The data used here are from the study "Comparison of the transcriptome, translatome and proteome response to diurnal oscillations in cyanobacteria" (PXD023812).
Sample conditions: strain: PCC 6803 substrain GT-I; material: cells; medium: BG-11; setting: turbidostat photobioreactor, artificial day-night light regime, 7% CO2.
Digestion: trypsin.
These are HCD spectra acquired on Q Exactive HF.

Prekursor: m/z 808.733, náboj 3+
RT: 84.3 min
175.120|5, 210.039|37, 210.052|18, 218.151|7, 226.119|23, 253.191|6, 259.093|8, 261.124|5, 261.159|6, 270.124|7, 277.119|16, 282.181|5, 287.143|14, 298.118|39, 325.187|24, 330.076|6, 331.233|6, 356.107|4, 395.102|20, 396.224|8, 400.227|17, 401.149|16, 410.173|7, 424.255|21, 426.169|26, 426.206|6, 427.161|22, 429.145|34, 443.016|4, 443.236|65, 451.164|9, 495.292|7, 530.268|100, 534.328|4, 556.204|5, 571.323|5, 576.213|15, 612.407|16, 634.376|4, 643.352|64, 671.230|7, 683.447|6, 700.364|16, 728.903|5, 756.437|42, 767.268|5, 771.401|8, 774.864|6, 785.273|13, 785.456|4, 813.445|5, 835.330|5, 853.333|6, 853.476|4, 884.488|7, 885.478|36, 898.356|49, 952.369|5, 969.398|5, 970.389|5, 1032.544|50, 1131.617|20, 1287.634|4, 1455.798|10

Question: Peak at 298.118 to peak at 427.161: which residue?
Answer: Between the peaks lies a gap of 129.043, matching glutamate (E), for which the residue mass is 129.043.

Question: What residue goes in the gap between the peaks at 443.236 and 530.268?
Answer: The distance between the peaks is 87.032, which fits the residue mass of serine (S), 87.032.

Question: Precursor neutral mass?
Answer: 2423.177 Da, which is the difference m/z − 1.00728 multiplied by 3.

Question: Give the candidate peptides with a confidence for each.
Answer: [Gln->pyro-Glu]-QWEEDNIAPQVVFEILSPGNR, almost certain

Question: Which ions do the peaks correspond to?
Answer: 175.120: y1, 443.236: y4, 530.268: y5, 643.352: y6, 756.437: y7, 885.478: y8, 1032.544: y9, 1131.617: y10, 1455.798: y13, 298.118: b2, 427.161: b3, 556.204: b4, 671.230: b5, 785.273: b6, 898.356: b7, 969.398: b8, 426.206: y4-NH3, 767.268: b6-H2O, 952.369: b8-NH3, 270.124: a2, 226.119: int PQ, 259.093: int EE, 277.119: int FE, 282.181: int IAP, 325.187: int PQV, 396.224: int NIAP, 424.255: int PQVV, 571.323: int PQVVF, 700.364: int PQVVFE

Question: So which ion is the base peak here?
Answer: The ion y5 gives the peak at m/z 530.268; it corresponds to the last 5 residues (SPGNR), charge 1+.

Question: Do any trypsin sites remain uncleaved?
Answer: No missed sites.

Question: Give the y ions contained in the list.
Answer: y1, y4, y5, y6, y7, y8, y9, y10 and y13.

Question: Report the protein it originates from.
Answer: Sll1461 protein (sll1461, P73439), residues 85 to 105.